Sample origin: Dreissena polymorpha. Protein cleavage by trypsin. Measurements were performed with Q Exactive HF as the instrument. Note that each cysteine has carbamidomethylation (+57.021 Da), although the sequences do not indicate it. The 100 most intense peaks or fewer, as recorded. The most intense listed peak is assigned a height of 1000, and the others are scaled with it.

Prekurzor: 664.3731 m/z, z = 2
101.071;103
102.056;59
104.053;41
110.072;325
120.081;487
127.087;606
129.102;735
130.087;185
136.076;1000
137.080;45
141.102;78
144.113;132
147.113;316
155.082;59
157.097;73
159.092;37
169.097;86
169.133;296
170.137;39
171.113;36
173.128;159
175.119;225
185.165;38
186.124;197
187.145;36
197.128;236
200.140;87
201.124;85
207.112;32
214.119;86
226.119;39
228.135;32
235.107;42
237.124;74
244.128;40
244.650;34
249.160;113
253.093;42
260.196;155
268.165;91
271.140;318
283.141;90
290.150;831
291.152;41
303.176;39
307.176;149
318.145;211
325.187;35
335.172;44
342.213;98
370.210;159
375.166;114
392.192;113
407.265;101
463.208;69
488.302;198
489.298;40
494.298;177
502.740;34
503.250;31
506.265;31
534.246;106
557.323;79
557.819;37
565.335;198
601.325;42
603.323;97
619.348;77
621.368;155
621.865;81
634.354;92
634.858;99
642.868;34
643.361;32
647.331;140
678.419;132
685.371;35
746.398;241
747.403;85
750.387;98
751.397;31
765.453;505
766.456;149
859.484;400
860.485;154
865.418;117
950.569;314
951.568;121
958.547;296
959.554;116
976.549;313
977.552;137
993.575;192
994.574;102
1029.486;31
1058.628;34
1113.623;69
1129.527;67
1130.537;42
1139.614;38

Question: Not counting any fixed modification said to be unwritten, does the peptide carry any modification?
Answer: None to report.

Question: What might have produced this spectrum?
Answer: GVNVVIVIACQR
Posterior probability: 0.90

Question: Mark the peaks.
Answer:
101.071  imm. Q
129.102  a2
157.097  b2
175.119  y1
271.140  b3
303.176  y2
342.213  a4
370.210  b4
463.208  y3
534.246  y4
565.335  b6-NH3
647.331  y5
746.398  y6
747.403  y6 M+1
859.484  y7
860.485  y7 M+1
958.547  y8
959.554  y8 M+1